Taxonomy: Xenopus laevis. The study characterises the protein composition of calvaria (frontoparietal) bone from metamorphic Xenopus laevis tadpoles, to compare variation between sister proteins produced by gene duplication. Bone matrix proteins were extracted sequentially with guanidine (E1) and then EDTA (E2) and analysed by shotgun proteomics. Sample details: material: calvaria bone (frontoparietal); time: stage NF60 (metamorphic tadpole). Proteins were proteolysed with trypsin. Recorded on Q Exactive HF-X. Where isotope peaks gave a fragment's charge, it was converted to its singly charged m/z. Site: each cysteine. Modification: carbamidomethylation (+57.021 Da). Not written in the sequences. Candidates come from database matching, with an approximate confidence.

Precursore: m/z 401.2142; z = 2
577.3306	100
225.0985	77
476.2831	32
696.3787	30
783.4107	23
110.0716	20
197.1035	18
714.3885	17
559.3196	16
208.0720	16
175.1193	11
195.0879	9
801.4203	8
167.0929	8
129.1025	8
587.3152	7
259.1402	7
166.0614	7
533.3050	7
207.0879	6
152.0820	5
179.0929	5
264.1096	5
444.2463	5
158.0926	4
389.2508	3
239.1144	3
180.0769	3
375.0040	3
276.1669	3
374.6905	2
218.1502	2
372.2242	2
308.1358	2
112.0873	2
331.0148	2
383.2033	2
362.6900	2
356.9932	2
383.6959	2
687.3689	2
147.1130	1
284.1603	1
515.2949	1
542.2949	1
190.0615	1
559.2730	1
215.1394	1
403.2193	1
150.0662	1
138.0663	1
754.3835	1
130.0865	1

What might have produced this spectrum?
SHTSLTR, probability 0.99

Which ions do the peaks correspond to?
y5 (577.3306) | b2 (225.0985) | y4 (476.2831) | y6-H2O (696.3787) | immonium H (110.0716) | a2 (197.1035) | y6 (714.3885) | y5-H2O (559.3196) | y1 (175.1193) | p (801.4203) | y2-NH3 (259.1402) | b2-H2O (207.0879) | y1-NH3 (158.0926) | y3 (389.2508) | int HT (239.1144) | y2 (276.1669) | y3-NH3 (372.2242) | b3-H2O (308.1358) | immonium R-NH3 (112.0873) | int LT (215.1394) | int TSLT (403.2193)

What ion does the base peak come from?
For m/z 577.3306, the assignment is y5: the last 5 residues (TSLTR), charge 1+.

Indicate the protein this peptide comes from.
Pentraxin family member (LOC108699321, A0A1L8FBB8), residues 58 to 64; the same sequence is also encoded elsewhere (other genes: 1).

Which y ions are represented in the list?
y1, y2, y3, y4, y5 and y6.

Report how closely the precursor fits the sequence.
Taking 401.2143 as the calculated m/z, the error equals -0.3 ppm.